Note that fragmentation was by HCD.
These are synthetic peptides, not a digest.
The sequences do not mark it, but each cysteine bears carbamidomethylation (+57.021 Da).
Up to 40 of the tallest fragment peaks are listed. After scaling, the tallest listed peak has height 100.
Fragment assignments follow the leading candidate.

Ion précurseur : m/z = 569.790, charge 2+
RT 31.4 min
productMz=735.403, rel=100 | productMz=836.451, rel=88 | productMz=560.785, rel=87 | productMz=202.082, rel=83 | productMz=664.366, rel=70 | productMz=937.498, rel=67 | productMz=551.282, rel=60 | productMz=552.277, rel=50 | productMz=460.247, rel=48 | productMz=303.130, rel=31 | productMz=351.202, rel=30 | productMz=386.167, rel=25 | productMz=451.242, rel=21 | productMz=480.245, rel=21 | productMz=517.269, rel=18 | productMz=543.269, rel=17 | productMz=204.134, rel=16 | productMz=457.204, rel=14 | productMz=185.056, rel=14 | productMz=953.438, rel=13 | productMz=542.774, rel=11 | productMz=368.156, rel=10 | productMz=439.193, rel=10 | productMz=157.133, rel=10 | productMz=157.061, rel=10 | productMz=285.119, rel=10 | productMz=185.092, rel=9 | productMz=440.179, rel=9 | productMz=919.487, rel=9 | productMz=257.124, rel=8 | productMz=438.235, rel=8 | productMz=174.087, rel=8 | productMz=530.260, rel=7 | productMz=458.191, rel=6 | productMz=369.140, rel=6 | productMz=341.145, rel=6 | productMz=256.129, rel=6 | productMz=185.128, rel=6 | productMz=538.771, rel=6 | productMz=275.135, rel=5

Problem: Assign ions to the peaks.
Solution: y2 +GK (204.134); y3 +F (351.202); y4 +E (480.245); y5 +A (551.282); y6 +L (664.366); y7 +A (735.403); y8 +T (836.451); y9 +T (937.498); b2 +SN (202.082); b3 +T (303.130); y9-H2O (919.487); y9-H2O 2+ (460.247); y10-H2O 2+ (517.269); b2-NH3 (185.056); b3-H2O (285.119); b4-H2O (386.167); b5-H2O (457.204); b5-NH3 (458.191); a2 (174.087); a3 (275.135); precursor-H2O 2+ (560.785); int. AL-CO (157.133); int. AL (185.128)

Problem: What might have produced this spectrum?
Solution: SNTTALAEFGK
Assignment confidence: 99%
Lower-ranked matches: -

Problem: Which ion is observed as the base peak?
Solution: The peak at m/z 735.403 is assigned to y7, which represents the last 7 residues (ALAEFGK), charge 1+.

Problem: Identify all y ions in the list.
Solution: y2, y3, y4, y5, y6, y7, y8 and y9.

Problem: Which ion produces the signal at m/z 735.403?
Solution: mz=735.403; ion=y7; description=the last 7 residues (ALAEFGK), charge 1+